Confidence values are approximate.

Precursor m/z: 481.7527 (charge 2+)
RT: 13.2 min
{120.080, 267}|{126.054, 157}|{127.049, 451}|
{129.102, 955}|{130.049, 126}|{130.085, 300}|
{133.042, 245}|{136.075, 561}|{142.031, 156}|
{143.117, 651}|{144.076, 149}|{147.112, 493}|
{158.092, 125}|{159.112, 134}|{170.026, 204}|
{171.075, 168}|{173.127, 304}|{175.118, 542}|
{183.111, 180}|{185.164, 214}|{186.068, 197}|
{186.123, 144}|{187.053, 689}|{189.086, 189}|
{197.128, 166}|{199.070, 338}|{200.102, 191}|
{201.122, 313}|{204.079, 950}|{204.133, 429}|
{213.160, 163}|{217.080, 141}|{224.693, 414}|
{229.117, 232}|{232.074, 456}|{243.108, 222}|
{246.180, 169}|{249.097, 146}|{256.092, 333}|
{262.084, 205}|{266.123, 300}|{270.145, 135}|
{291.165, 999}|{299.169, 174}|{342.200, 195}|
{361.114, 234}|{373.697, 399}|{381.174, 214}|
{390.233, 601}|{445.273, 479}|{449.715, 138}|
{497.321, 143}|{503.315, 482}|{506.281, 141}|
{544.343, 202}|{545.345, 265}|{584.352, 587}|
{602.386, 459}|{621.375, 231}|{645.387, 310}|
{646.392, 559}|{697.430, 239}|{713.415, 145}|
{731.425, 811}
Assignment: GC(+71.04)EVIVSGK
Probability: 75%
Alternatives: something unlisted, 25%
Ions assigned:
{120.080, 267} [unassigned]|{126.054, 157} [unassigned]|{127.049, 451} [unassigned]|
{129.102, 955} [y1-H2O]|{130.049, 126} [unassigned]|{130.085, 300} [y1-NH3]|
{133.042, 245} [unassigned]|{136.075, 561} [unassigned]|{142.031, 156} [unassigned]|
{143.117, 651} [unassigned]|{144.076, 149} [unassigned]|{147.112, 493} [y1]|
{158.092, 125} [unassigned]|{159.112, 134} [unassigned]|{170.026, 204} [unassigned]|
{171.075, 168} [unassigned]|{173.127, 304} [unassigned]|{175.118, 542} [unassigned]|
{183.111, 180} [unassigned]|{185.164, 214} [unassigned]|{186.068, 197} [unassigned]|
{186.123, 144} [y2-H2O]|{187.053, 689} [unassigned]|{189.086, 189} [unassigned]|
{197.128, 166} [unassigned]|{199.070, 338} [unassigned]|{200.102, 191} [unassigned]|
{201.122, 313} [unassigned]|{204.079, 950} [a2]|{204.133, 429} [y2]|
{213.160, 163} [unassigned]|{217.080, 141} [unassigned]|{224.693, 414} [unassigned]|
{229.117, 232} [unassigned]|{232.074, 456} [b2]|{243.108, 222} [unassigned]|
{246.180, 169} [unassigned]|{249.097, 146} [unassigned]|{256.092, 333} [unassigned]|
{262.084, 205} [unassigned]|{266.123, 300} [unassigned]|{270.145, 135} [unassigned]|
{291.165, 999} [y3]|{299.169, 174} [unassigned]|{342.200, 195} [int(EVI)]|
{361.114, 234} [b3]|{373.697, 399} [unassigned]|{381.174, 214} [unassigned]|
{390.233, 601} [y4]|{445.273, 479} [unassigned]|{449.715, 138} [unassigned]|
{497.321, 143} [unassigned]|{503.315, 482} [y5]|{506.281, 141} [unassigned]|
{544.343, 202} [unassigned]|{545.345, 265} [unassigned]|{584.352, 587} [unassigned]|
{602.386, 459} [y6]|{621.375, 231} [unassigned]|{645.387, 310} [unassigned]|
{646.392, 559} [unassigned]|{697.430, 239} [unassigned]|{713.415, 145} [y7-H2O]|
{731.425, 811} [y7]

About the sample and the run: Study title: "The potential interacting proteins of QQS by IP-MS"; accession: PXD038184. Sample origin: Arabidopsis thaliana. Conditions of this sample: material: anthers; time: flower stage 12-15; extract: immunoprecipitate. Proteins were proteolysed with trypsin. The measurements used LTQ as the mass spectrometer and HCD for fragmentation.